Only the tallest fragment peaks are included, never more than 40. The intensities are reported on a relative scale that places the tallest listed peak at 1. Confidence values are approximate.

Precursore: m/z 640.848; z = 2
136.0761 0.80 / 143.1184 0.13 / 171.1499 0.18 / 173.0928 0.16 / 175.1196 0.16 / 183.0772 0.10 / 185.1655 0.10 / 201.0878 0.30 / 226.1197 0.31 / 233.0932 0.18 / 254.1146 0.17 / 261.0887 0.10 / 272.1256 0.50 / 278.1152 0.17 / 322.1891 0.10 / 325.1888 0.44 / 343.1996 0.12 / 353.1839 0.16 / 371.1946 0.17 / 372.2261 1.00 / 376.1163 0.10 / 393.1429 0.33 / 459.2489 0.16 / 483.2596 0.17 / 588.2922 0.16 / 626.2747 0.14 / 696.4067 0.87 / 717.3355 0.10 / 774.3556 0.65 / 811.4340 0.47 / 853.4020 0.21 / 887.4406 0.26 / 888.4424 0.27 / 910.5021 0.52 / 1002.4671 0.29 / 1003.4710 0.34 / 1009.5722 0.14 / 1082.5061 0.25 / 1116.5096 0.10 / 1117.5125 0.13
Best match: EAAVVDPVQPQK
Reliability: confident
Mods: none
Formula: C56H93N15O19
Intensity explained: 51%
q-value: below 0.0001
Precursor neutral mass: 1279.681 Da
Order taken from the database: E1-A2, P7-Q9, P10-K12
Ions assigned: 173.0928 is a2+, 183.0772 is b2-H2O+, 201.0878 is b2+, 226.1197 is internal-QP, 254.1146 is b3-H2O+, 272.1256 is b3+, 325.1888 is internal-PVQ, 343.1996 is a4+, 353.1839 is b4-H2O+, 371.1946 is b4+, 372.2261 is y3+, 483.2596 is y4-NH3+, 696.4067 is y6+, 811.4340 is y7+, 910.5021 is y8+, 1009.5722 is y9+
Likely interfering peptide: YNDLGEEHFR [z=2] - 175.1196 is y1+, 278.1152 is b2+, 322.1891 is y2+, 393.1429 is b3+, 459.2489 is y3+, 588.2922 is y4+, 717.3355 is y5+, 774.3556 is y6+, 887.4406 is y7+, 1002.4671 is y8+, 1116.5096 is y9+

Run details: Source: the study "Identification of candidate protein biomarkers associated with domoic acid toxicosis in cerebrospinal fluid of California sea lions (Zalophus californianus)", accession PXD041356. The sample was prepared from Zalophus californianus. Proteomics of cerebrospinal fluid from stranded California sea lions to find candidate biomarkers of domoic acid toxicosis. Animals were grouped as acute toxicosis (n=8), chronic toxicosis (n=19) or no toxicosis (n=13), with 40 post-mortem CSF samples analysed label-free. Conditions of this sample: material: cerebrospinal fluid; setting: stranded animals in rehabilitation, collected post-mortem. Proteolysis: trypsin. Run on Orbitrap Fusion Lumos.